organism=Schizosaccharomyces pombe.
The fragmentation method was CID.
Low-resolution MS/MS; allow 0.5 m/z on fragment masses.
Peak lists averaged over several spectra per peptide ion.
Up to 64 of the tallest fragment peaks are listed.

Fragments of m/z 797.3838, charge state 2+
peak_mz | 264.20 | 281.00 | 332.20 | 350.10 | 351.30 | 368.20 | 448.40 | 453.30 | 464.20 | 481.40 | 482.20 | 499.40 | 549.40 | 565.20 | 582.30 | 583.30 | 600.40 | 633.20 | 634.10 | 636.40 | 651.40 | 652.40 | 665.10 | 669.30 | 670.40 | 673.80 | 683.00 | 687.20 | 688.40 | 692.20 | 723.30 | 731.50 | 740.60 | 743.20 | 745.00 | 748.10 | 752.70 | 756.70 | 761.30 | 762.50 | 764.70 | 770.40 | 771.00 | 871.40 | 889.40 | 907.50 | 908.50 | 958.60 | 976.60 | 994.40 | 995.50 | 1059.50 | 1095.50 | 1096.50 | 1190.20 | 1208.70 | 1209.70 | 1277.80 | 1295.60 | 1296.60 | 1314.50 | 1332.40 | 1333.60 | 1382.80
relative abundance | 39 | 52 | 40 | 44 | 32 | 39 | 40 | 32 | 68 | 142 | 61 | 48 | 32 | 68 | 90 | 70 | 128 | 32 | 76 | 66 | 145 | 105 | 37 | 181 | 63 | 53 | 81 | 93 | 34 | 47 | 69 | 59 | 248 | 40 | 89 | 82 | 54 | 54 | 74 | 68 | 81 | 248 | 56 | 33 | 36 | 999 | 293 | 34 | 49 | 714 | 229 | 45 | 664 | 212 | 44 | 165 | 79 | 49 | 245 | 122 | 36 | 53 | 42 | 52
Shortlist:
  NPSSLTSPSSSTSVDK [0.99]
Modifications: none
Formula: C64H108N18O29
Theoretical neutral mass: 1592.7530 Da
Matched intensity: 70%
Backbone bonds with an ion: 11 of 15
Source protein: Pyruvyl transferase 1 (pvg1, Q9UT27)
Protein positions: 38-53
Protein's organism: Schizosaccharomyces pombe
Order taken from the database: P8-S9, S13-K16
Annotated peaks: y4 at 448.40 | y5 at 549.40 | y6 at 636.40 | y7 at 723.30 | y9 at 907.50 | y10 at 994.40 | y11 at 1095.50 | y12 at 1208.70 | y13 at 1295.60 | y14 at 1382.80 | y15++ at 740.60 | b5 at 499.40 | b6 at 600.40 | b7 at 687.20 | b9 at 871.40 | b10 at 958.60 | y9-H2O at 889.40 | y14-H2O++ at 683.00 | b3-H2O at 281.00 | b4-H2O at 368.20 | b5-H2O at 481.40 | b6-H2O at 582.30 | b7-H2O at 669.30 | b14-H2O at 1314.50 | y9 isotope at 908.50 | y10 isotope at 995.50 | y11 isotope at 1096.50 | y12 isotope at 1209.70 | y13 isotope at 1296.60